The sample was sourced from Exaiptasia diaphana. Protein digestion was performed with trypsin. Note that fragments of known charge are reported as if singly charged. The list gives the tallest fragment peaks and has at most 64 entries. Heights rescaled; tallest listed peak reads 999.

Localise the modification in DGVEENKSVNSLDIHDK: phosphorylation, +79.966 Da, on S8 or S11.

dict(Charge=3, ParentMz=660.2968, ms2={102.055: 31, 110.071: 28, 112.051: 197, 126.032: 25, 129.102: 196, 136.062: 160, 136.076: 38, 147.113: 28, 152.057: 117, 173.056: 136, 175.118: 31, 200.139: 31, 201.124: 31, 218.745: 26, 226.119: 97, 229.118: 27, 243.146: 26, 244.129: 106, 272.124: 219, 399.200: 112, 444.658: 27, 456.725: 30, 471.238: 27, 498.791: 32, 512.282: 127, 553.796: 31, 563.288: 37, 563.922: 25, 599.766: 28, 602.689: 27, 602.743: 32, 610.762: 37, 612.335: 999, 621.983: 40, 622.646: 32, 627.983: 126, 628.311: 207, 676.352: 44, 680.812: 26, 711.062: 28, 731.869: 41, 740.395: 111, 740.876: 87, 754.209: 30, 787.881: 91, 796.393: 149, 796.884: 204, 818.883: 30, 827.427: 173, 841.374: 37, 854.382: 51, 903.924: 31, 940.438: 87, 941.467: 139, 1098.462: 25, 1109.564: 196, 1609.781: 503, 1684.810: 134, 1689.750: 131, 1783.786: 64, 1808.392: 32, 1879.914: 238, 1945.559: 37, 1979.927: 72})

The assignment to S8 agrees with y8^2 at 471.238, y7 at 827.427 and y8 at 941.467, while the assignment to S11 does not. The peptide is DGVEENKS[Phospho]VNSLDIHDK; the site is S8.

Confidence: confident
Ions assigned: 102.06 = Imm-E, 110.07 = Imm-H, 129.10 = y1-H2O, 147.11 = y1, 173.06 = b2, 244.13 = a3, 272.12 = b3, 399.20 = y3, 471.24 = y8^2, 512.28 = y4, 676.35 = y12-H3PO4^2, 740.40 = y6, 740.88 = y13-H3PO4^2, 827.43 = y7, 841.37 = b8-H3PO4, 854.38 = y14^2, 903.92 = y15^2, 940.44 = b9-H3PO4, 941.47 = y8, 1109.56 = y10-H3PO4, 1609.78 = y14-H3PO4, 1689.75 = y14-H2O